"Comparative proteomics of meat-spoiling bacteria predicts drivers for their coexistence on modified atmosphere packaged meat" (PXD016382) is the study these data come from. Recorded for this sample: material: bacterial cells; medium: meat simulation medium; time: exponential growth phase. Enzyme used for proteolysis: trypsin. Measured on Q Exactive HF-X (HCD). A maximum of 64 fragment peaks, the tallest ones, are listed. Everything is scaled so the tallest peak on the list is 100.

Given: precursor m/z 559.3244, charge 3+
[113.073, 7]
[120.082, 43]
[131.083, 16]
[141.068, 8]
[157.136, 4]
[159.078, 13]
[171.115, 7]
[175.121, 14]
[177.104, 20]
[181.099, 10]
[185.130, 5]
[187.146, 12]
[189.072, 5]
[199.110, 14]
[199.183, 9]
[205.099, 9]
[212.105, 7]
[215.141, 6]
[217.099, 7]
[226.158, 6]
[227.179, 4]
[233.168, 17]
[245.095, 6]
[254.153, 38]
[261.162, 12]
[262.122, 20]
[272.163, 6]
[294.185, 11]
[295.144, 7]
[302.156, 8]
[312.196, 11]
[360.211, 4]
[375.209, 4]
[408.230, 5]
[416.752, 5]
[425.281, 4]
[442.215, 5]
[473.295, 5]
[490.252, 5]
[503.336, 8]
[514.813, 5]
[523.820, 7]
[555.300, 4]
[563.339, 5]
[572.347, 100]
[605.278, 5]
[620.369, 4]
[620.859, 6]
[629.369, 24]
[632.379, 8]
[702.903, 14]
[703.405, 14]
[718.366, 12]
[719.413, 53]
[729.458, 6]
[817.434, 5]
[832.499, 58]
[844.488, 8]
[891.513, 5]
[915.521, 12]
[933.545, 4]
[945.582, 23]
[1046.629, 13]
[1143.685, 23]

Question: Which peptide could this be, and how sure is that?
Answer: GTIFNPTIISESIKR (very high, 99%)

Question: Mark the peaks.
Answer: y1+ (175.121); y4+ (503.336); y5+ (632.379); y6+ (719.413); y6++ (360.211); y7+ (832.499); y7++ (416.752); y8+ (945.582); y8++ (473.295); y9+ (1046.629); y9++ (523.820); y10+ (1143.685); y10++ (572.347); y11++ (629.369); y12++ (702.903); b2+ (159.078); b3+ (272.163); y9-H2O++ (514.813); y10-H2O++ (563.339); y11-H2O++ (620.369); y11-NH3++ (620.859); b2-H2O+ (141.068); b3-H2O+ (254.153); a2+ (131.083); internal-PT-CO (171.115); internal-PT-H2O (181.099); internal-TI-CO (187.146); internal-PT (199.110); internal-II-CO (199.183); internal-NP (212.105); internal-TI (215.141); internal-II (227.179); internal-IF-CO (233.168); internal-IF (261.162); internal-FN (262.122); internal-PTI-H2O (294.185); internal-PTI (312.196); internal-IFN (375.209); internal-PTII (425.281); imm(F) (120.082); y12++ isotope (703.405)
Apparently also in the isolation window: MGLVLDMSPR, charge 2, m/z 559.79; its peaks: b2+ (189.072); b3+ (302.156); y4+ (490.252); y5+ (605.278); y6+ (718.366); y7+ (817.434)